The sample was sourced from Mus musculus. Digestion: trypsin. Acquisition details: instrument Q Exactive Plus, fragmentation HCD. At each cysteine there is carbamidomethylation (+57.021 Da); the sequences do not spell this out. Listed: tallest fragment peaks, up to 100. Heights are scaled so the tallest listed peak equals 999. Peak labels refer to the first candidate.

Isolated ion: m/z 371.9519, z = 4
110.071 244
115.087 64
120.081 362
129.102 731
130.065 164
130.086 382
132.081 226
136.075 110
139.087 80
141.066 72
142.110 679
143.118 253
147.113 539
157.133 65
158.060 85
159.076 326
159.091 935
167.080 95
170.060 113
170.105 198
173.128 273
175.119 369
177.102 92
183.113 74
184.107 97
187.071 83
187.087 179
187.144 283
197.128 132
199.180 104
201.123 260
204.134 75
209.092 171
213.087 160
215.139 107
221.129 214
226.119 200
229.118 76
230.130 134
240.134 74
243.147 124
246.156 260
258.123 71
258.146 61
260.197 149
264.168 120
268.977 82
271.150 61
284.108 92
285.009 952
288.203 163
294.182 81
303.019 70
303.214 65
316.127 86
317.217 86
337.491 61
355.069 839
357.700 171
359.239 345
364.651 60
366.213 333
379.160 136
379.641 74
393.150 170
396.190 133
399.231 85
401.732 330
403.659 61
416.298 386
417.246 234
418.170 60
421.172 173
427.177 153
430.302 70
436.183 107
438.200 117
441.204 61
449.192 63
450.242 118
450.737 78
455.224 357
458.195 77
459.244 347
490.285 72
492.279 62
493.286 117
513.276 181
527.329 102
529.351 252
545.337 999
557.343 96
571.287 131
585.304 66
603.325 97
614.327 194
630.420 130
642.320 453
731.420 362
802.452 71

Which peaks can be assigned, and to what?
129.102 -> y1-H2O; 130.086 -> y1-NH3; 147.113 -> y1; 159.091 -> immonium W; 226.119 -> b2-NH3; 243.147 -> b2; 264.168 -> y4-H2O++; 303.214 -> y2; 357.700 -> y5-NH3++; 366.213 -> y5++; 399.231 -> int(ELR); 401.732 -> y6++; 416.298 -> y3; 438.200 -> b4-NH3; 450.242 -> y7-H2O++; 450.737 -> y7-NH3++; 455.224 -> b4; 459.244 -> y7++; 527.329 -> y4-H2O; 545.337 -> y4; 731.420 -> y5; 802.452 -> y6

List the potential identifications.
NKPDIDAWELRK (99%)

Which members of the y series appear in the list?
y1, y2, y3, y4, y5, y6 and y7.